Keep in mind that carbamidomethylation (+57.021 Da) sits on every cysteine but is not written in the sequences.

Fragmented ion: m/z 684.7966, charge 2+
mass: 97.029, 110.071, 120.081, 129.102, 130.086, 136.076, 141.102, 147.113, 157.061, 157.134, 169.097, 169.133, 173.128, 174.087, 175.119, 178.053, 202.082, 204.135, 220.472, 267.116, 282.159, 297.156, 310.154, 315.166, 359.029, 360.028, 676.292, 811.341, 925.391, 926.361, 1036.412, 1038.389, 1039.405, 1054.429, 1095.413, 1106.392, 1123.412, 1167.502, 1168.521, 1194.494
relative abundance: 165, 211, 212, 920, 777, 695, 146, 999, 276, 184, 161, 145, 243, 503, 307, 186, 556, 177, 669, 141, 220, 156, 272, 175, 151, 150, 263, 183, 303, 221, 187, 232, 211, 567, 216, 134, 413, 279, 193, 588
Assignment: none found
Measured neutral mass: 1367.579 Da

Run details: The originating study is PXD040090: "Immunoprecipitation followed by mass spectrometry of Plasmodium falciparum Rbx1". Biological source: Plasmodium falciparum 3D7. The sample: genotype: episomal PfRbx1-myc expression; treatment: Myc-Trap immunoprecipitation; extract: anti-Myc immunoprecipitate eluate. The peptides result from digestion with trypsin. Measured on Q Exactive HF (HCD).